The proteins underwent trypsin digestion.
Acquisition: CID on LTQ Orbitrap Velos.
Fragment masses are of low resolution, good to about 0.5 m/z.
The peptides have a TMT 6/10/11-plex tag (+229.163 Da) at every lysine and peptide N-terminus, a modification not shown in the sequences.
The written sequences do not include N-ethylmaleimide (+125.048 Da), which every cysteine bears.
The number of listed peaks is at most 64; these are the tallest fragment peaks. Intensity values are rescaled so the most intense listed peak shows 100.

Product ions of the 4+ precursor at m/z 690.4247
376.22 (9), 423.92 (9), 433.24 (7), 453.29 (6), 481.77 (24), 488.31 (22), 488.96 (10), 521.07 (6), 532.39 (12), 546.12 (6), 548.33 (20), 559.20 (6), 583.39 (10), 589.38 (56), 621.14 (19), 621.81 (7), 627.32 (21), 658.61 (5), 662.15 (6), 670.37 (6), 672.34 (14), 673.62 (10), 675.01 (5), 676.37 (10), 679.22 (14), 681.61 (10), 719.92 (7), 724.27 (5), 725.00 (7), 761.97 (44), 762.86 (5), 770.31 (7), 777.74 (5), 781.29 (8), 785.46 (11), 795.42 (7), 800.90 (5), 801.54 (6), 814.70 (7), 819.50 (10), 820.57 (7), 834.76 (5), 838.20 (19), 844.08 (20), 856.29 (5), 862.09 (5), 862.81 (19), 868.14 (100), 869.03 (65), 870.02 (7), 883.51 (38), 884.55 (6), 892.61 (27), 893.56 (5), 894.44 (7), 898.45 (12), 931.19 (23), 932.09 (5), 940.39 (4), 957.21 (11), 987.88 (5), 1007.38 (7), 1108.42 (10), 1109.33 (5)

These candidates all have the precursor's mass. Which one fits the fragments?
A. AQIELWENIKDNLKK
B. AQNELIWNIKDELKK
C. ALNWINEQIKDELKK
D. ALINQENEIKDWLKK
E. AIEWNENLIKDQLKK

B, sequence AQNELIWNIKDELKK. Match counts for b and y ions: 9 for A, 23 for B, 12 for C, 9 for D and 11 for E.

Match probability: 99%
Fragment assignments: 376.22 -> y1; 423.92 -> y3^2+; 488.31 -> y4^2+; 781.29 -> y7^2+; 838.20 -> y8^2+; 931.19 -> y9^2+; 621.14 -> y9^3+; 987.88 -> y10^2+; 672.34 -> b4; 785.46 -> b5; 898.45 -> b6; 892.61 -> b11^2+; 957.21 -> b12^2+; 883.51 -> b11-H2O^2+